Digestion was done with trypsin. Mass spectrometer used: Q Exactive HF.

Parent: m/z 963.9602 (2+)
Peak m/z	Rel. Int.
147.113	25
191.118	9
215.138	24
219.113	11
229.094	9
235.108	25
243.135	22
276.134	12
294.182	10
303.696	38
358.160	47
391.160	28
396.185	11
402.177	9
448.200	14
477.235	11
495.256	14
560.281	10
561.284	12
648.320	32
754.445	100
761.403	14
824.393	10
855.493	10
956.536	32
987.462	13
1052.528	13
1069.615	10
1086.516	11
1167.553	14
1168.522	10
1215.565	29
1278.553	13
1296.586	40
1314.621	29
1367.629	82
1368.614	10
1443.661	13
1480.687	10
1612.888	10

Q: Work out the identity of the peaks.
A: y12 (1367.629), y11 (1296.586), y6 (648.320), y1 (147.113), y7 (761.403), y10 (1167.553), y4 (448.200), y9 (1052.528), y5 (561.284), b2 (219.113), b5 (560.281), a2 (191.118)

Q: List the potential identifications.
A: FANNLAEDYQLSLDDAK - 99%
Likely interfering peptide: LEDFQAQTATTADGIEKLTTPPSNVLK, charge 3, m/z 963.50; its peaks: b2 (243.135), b3 (358.160), y7 (754.445), y8 (855.493), y9 (956.536)